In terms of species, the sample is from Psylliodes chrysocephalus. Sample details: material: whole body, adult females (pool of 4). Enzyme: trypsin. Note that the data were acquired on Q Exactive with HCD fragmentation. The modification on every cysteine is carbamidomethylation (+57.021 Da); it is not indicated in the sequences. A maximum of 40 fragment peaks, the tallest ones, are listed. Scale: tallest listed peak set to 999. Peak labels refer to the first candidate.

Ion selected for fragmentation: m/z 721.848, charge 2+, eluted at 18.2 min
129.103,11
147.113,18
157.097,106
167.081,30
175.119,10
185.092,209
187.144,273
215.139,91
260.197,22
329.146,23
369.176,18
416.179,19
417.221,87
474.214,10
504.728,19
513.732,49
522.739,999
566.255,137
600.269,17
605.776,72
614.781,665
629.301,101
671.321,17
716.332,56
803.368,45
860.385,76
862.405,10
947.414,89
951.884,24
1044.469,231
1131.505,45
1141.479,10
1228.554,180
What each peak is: 157.097 -> int PS-28 | 167.081 -> int PS-18 | 175.119 -> y1 | 185.092 -> int PS | 187.144 -> a2 | 215.139 -> b2 | 329.146 -> int SPSG | 369.176 -> int PSPS | 416.179 -> int PSGSS | 417.221 -> y4 | 474.214 -> y10^2 | 513.732 -> y11-18^2 | 522.739 -> y11^2 | 566.255 -> y12^2 | 605.776 -> y13-18^2 | 614.781 -> y13^2 | 629.301 -> y6 | 671.321 -> y14^2 | 716.332 -> y7 | 803.368 -> y8 | 860.385 -> y9 | 947.414 -> y10 | 1044.469 -> y11 | 1131.505 -> y12 | 1228.554 -> y13
Possible identities:
#1 TIPSPSGSSPDGNAR [0.99]
PTMs: none
Elemental formula: C58H95N19O24
Calculated mass: 1441.6797 Da
Cleavages seen: 11 of 14
Protein's organism: Psylliodes chrysocephalus
Measured neutral mass: 1441.681 Da
Stretches of unproven order: P10-D11, G12-A14